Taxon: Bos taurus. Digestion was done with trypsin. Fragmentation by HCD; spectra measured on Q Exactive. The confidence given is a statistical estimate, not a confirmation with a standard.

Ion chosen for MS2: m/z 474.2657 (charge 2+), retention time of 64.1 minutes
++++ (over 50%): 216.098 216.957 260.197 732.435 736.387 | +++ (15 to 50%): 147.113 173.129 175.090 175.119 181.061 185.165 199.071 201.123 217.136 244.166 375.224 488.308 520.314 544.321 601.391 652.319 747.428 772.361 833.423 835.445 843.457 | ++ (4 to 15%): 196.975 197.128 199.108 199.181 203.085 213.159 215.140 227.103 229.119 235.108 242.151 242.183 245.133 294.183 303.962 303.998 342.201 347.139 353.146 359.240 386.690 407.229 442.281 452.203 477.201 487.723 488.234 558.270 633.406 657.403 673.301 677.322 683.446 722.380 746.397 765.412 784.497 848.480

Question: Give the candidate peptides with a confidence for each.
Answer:
  SQMILDLK (0.99)

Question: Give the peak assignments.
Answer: 147.113 y1+ | 260.197 y2+ | 375.224 y3+ | 488.308 y4+ | 601.391 y5+ | 732.435 y6+ | 216.098 b2+ | 347.139 b3+ | 199.071 b2-NH3+ | 342.201 int. ILD